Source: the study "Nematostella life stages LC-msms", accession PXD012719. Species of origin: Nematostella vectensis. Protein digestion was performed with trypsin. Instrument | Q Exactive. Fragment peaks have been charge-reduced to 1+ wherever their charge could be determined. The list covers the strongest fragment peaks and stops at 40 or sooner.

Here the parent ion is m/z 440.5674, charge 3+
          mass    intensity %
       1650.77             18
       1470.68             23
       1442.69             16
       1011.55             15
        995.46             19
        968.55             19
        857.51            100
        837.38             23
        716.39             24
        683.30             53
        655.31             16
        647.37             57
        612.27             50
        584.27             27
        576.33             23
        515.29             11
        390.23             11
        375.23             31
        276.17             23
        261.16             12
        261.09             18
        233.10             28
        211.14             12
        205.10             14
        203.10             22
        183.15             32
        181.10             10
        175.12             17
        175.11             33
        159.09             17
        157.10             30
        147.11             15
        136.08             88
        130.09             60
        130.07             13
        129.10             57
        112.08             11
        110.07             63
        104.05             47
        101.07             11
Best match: TTMEPIASVKDK (confidence 0.99)
Mods: none | Theoretical neutral mass: 1318.6803 Da | Source protein: Perilipin (NEMVEDRAFT_v1g237612, A7SZB9) | Protein positions: 301-312 | Measured neutral mass: 1318.680 Da | Residues the ladder does not order: M3-E4, P5-I6, S8-V9, K10-D11
Peak identities:
mz,ion
147.11,y1+
390.23,y3+
576.33,y5+
647.37,y6+
857.51,y8+
203.10,b2+
129.10,y1-H2O+
130.09,y1-NH3+
655.31,b6-H2O+
175.11,a2+
104.05,M immonium